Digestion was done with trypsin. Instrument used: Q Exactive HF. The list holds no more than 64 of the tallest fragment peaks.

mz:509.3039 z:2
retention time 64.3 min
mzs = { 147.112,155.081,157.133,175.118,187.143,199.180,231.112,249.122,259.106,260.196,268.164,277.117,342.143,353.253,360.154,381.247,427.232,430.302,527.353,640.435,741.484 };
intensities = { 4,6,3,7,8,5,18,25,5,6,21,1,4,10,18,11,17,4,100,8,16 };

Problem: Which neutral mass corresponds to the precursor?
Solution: A neutral mass of 1016.593 Da follows from (m/z − 1.00728) × 2.

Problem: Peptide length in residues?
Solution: Number of residues: 9.

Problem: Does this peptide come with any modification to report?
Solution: None to report.

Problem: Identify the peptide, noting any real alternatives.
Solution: EFTLPGLLK (99%)

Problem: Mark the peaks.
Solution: {"y5": 527.353, "a2": 249.122, "internal-LPG": 268.164, "b3-H2O": 360.154, "y7": 741.484, "internal-LPGL": 381.247, "y6": 640.435, "internal-PG": 155.081, "y2": 260.196, "b2-H2O": 259.106, "y4": 430.302, "y1": 147.112, "b2": 277.117}

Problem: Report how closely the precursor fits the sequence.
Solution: The theoretical value, m/z 509.3026, yields a relative error of +2.6 ppm.

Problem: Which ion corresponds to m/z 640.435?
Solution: m/z 640.435, ion y6, the last 6 residues (LPGLLK), charge 1+.

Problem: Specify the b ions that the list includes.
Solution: b2.

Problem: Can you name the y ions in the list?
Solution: y1, y2, y4, y5, y6 and y7.